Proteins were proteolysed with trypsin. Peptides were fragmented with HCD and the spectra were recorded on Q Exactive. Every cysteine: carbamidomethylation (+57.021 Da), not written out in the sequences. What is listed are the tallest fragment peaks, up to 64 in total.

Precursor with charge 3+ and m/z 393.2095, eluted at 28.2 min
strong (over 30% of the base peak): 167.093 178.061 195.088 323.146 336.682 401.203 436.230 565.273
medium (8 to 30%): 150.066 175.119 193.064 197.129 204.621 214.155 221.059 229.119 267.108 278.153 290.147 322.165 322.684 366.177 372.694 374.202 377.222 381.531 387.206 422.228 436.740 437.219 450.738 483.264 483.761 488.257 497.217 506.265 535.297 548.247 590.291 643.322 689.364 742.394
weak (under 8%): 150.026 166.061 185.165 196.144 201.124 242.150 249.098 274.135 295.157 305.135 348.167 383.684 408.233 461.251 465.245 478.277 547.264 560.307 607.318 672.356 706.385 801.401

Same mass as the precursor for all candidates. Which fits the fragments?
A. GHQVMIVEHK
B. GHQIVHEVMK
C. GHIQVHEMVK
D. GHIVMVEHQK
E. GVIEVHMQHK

B; GHQIVHEVMK.

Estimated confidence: 0.99
What each peak is: 167.093 a2+; 195.088 b2+; 201.124 internal EV-CO; 214.155 internal QI-CO; 229.119 internal EV; 242.150 internal QI; 249.098 internal HE-H2O; 267.108 internal HE; 278.153 y2+; 305.135 b3-H2O+; 322.165 y5++; 323.146 b3+; 336.682 b6++; 348.167 internal VHE-H2O; 366.177 internal VHE; 374.202 y9+++; 377.222 y3+; 387.206 p-H2O+++; 401.203 b7++; 408.233 a4+; 436.230 b4+; 450.738 b8++; 465.245 internal VHEV; 478.277 internal HQIV; 483.264 y8-H2O++; 483.761 y8-NH3++; 488.257 y4-H2O+; 497.217 internal HEVM; 506.265 y4+; 535.297 b5+; 643.322 y5+; 672.356 b6+; 742.394 y6+; 801.401 b7+